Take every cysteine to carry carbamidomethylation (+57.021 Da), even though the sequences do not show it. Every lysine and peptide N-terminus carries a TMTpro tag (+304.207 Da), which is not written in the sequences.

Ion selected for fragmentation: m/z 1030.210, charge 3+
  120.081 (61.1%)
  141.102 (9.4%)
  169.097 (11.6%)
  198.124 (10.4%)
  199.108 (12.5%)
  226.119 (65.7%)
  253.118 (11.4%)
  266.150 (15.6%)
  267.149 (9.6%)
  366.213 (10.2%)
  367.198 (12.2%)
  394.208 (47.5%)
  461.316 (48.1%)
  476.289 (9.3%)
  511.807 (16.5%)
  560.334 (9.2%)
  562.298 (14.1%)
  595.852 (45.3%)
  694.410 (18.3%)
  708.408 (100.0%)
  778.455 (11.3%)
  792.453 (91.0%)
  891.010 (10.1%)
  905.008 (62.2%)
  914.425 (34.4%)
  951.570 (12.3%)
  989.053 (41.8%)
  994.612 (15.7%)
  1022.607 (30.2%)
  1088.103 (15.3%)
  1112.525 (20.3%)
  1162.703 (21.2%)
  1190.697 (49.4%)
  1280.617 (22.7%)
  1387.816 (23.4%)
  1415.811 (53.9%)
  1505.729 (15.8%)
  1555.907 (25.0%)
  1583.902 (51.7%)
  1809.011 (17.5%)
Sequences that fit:
- RPPPAQAPAPQPAPQPAPTPSVGSSFFS - 90%
Calculated mass: 3087.6103 Da | Share of listed intensity explained: 95% | Source protein: Synapsin-2 (Syn2, Q64332) | Protein positions: 59-86 | Species: Mus musculus | Observed mass: 3087.608 Da
Peak identities: 253.12 y2 +FS, 914.43 y9, 1112.53 y11 +PT, 1280.62 y13 +PA, 1505.73 y15 +PQ, 461.32 b1 +R, 951.57 b6, 476.29 b6 2+, 1022.61 b7 +A, 511.81 b7 2+, 560.33 b8 2+ +P, 1190.70 b9 +A, 595.85 b9 2+, 1415.81 b11 +PQ, 708.41 b11 2+, 1583.90 b13 +PA, 792.45 b13 2+, 1809.01 b15 +PQ, 905.01 b15 2+, 989.05 b17 2+ +PA, 1088.10 b19 2+ +PT, 994.61 a7, 1162.70 a9, 1387.82 a11, 1555.91 a13, 141.10 internal-PA-CO, 169.10 internal-PA, 198.12 internal-PQ-CO, 199.11 internal-PT, 226.12 internal-PQ, 266.15 internal-PPA, 367.20 internal-PAPT, 394.21 internal-PPAQ, 562.30 internal-PPPAQA, 120.08 imm F

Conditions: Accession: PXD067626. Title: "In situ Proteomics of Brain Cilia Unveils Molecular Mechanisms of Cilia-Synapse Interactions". The biological source of the sample is Mus musculus. The sample: extract: streptavidin-enriched biotinylated proteins; fraction: fraction 10. Enzymatic digestion was performed using trypsin. The peptide ions were fragmented by HCD.